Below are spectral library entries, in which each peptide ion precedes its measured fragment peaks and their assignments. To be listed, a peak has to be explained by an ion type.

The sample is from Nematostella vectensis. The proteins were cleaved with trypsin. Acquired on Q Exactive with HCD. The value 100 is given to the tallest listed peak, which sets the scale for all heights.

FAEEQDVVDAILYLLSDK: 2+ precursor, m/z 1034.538
191.119: 24 <a2>; 201.088: 30 <AE internal>; 219.113: 100 <b2>; 330.130: 19 <AEE internal>; 348.158: 37 <b3>
349.171: 74 <y3>; 462.258: 38 <y4>; 477.199: 32 <b4>; 575.350: 25 <y5>; 851.487: 38 <y7>
1150.626: 86 <y10>; 1249.710: 95 <y11>; 1463.811: 43 <y13>
Conf.: 99%

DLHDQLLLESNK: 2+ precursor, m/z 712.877
101.072: 11 <Q immonium>; 102.056: 12 <E immonium>; 110.072: 80 <H immonium>; 129.103: 99 <y1-H2O>; 130.087: 17 <y1-NH3>
147.113: 33 <y1>; 201.124: 26 <a2>; 215.139: 30 <LE-CO internal>; 227.177: 3 <LL internal>; 229.120: 9 <b2>
242.151: 8 <QL internal>; 243.135: 10 <LE internal>; 244.094: 4 <DQ internal>; 244.130: 15 <y2-NH3>; 251.152: 9 <LH internal>
253.094: 22 <HD internal>; 261.157: 23 <y2>; 330.177: 7 <y3-H2O>; 331.166: 4 <y3-NH3>; 348.193: 44 <y3>
366.178: 56 <b3>; 459.222: 9 <y4-H2O>; 470.263: 4 <DQLL internal>; 477.232: 24 <y4>; 481.205: 19 <b4>
494.237: 7 <LHDQ internal>; 590.315: 42 <y5>; 598.819: 100 <y10²⁺>; 609.264: 27 <b5>; 655.358: 10 <y11²⁺>
703.404: 20 <y6>; 703.870: 8 <prec-H2O²⁺>; 704.366: 9 <prec-NH3²⁺>; 722.348: 33 <b6>; 816.481: 17 <y7>
835.434: 38 <b7>; 927.507: 7 <y8-NH3>; 944.547: 15 <y8>; 948.523: 23 <b8>; 1059.569: 54 <y9>
1077.564: 15 <b9>; 1196.627: 4 <y10>
Conf.: 99%

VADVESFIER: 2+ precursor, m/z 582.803
84.045: 12 <E-H2O immonium>; 86.097: 86 <L/I immonium>; 88.040: 5 <D immonium>; 102.056: 15 <E immonium>; 120.081: 55 <F immonium>
143.118: 89 <a2>; 158.092: 3 <y1-NH3>; 171.113: 67 <b2>; 175.120: 50 <y1>; 286.141: 96 <b3>
304.163: 11 <y2>; 344.146: 4 <DVE internal>; 415.182: 5 <ADVE internal>; 417.247: 11 <y3>; 564.314: 23 <y4>
651.349: 63 <y5>; 762.378: 5 <y6-H2O>; 780.390: 95 <y6>; 879.456: 46 <y7>; 976.478: 3 <y8-H2O>
994.487: 100 <y8>; 1065.525: 40 <y9>
Conf.: 99%